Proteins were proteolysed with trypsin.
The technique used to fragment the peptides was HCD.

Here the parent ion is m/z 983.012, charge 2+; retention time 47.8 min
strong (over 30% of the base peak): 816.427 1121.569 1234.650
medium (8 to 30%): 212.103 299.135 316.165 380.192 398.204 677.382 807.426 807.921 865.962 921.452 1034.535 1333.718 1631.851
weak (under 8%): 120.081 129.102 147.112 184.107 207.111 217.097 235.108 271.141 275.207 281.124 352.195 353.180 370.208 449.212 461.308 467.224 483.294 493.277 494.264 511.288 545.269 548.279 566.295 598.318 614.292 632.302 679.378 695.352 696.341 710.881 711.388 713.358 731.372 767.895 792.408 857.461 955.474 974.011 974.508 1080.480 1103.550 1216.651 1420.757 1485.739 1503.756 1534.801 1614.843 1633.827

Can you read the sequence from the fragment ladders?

Converting the precursor at m/z 983.012 (2+) to neutral mass gives 1964.009 Da.

y-ion series, C-terminus onward, starting at 19.018 (water plus a proton):
y1 147.112: +128.094 = K
y2 275.207: +128.095 = K
y4 461.308: +186.101 = a gap (could be S + V, in either order)
y6 677.382: +216.074 = a gap (could be D + T, or E + S, in either order)
y7 792.408: +115.026 = D
y8 921.452: +129.044 = E
y9 1034.535: +113.083 = L/I
y10 1121.569: +87.034 = S
y11 1234.650: +113.081 = L/I
y12 1333.718: +99.068 = V
y13 1420.757: +87.039 = S
y14 1534.801: +114.044 = N
y15 1631.851: +97.050 = P
Remaining mass between the last y ion and MH+: 333.17 = a gap (could be F + W, in either order)

In the b series, reading runs from the N-terminus and begins at a proton (1.007):
b2 235.108: +234.101 = a gap (could be A + Y, or F + S, or H + P, in either order)
b? 545.269: +310.161 = a gap, not read here
b? 632.302: +87.033 = S
b? 731.372: +99.070 = V

Given the precursor mass, the b ion at 235.108 and the y ion at 1631.851 break bonds that are 99.06 apart: V

Sequence with mass gaps: [234.101]VPNSVLSLED[216.074][186.101]KK. L is written for L/I.

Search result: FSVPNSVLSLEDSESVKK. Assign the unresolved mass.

The gap of 234.101 is FS, calculated 234.100.
The gap of 216.074 is SE, calculated 216.075.
The gap of 186.101 is SV, calculated 186.100.
The whole peptide comes to 1964.010 Da, against 1964.009 measured.

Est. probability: 99%
Peak assignments:
| m/z | ion |
|---|---|
| 816.427 | y15^2+ |
| 1234.650 | y11 |
| 1121.569 | y10 |
| 1631.851 | y15 |
| 212.103 | int PN |
| 921.452 | y8 |
| 316.165 | b3-H2O |
| 807.921 | y15-NH3^2+ |
| 299.135 | int PNS |
| 865.962 | y16^2+ |
| 677.382 | y6 |
| 1034.535 | y9 |
| 398.204 | int SVPN |
| 807.426 | y15-H2O^2+ |
| 1333.718 | y12 |
| 235.108 | b2 |
| 792.408 | y7 |
| 1420.757 | y13 |
| 461.308 | y4 |
| 275.207 | y2 |
| 217.097 | b2-H2O |
| 129.102 | y1-H2O |
| 511.288 | int PNSVL |
| 281.124 | int PNS-H2O |
| 974.508 | precursor-H2O^2+ M+1 |
| 1534.801 | y14 |
| 120.081 | imm(F) |
| 713.358 | b7-H2O |
| 767.895 | y14^2+ |
| 974.011 | precursor-H2O^2+ |
| 207.111 | a2 |
| 614.292 | b6-H2O |
| 598.318 | int PNSVLS |
| 147.112 | y1 |
| 632.302 | b6 |
| 711.388 | y13^2+ M+1 |
| 1216.651 | y11-H2O |
| 710.881 | y13^2+ |
| 1103.550 | y10-H2O |
| 731.372 | b7 |
| 184.107 | int PN-CO |
| 545.269 | b5 |